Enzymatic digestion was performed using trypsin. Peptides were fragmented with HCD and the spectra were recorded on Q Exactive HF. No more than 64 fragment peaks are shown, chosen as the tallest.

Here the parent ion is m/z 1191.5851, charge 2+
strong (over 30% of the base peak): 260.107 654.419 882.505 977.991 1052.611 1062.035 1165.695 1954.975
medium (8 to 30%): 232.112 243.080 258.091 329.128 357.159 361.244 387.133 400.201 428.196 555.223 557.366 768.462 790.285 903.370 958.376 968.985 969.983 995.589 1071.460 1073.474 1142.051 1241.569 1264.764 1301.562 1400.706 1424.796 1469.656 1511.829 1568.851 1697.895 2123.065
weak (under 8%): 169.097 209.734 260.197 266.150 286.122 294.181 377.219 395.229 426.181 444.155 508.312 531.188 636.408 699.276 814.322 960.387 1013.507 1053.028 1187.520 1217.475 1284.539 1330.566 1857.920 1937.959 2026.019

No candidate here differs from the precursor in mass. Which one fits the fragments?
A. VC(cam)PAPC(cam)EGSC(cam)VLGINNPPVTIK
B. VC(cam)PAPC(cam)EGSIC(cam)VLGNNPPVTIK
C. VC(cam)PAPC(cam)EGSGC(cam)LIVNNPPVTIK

A

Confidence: almost certain
Peak annotations:
y2	260.197
y3	361.244
y5	557.366
y6	654.419
y7	768.462
y8	882.505
y9	995.589
y10	1052.611
y11	1165.695
y12	1264.764
y13	1424.796
y14	1511.829
y15	1568.851
y16	1697.895
y17	1857.920
y18	1954.975
y18^2+	977.991
y19	2026.019
y19^2+	1013.507
y20	2123.065
y20^2+	1062.035
y21^2+	1142.051
b2	260.107
b3	357.159
b4	428.196
b7	814.322
b9	958.376
b11	1217.475
b12	1330.566
y6-H2O	636.408
y18-NH3	1937.959
y18-H2O^2+	968.985
y20-H2O^2+	1053.028
a2	232.112
a4	400.201
int(PA)	169.097
int(C(cam)P)	258.091
int(PAP)	266.150
int(PPV)	294.181
int(C(cam)PA)	329.128
int(PC(cam)E)	387.133
int(PPVT)	395.229
int(C(cam)PAP)	426.181
int(PC(cam)EG)	444.155
int(PPVTI)	508.312
int(PC(cam)EGS)	531.188
int(PAPC(cam)E)	555.223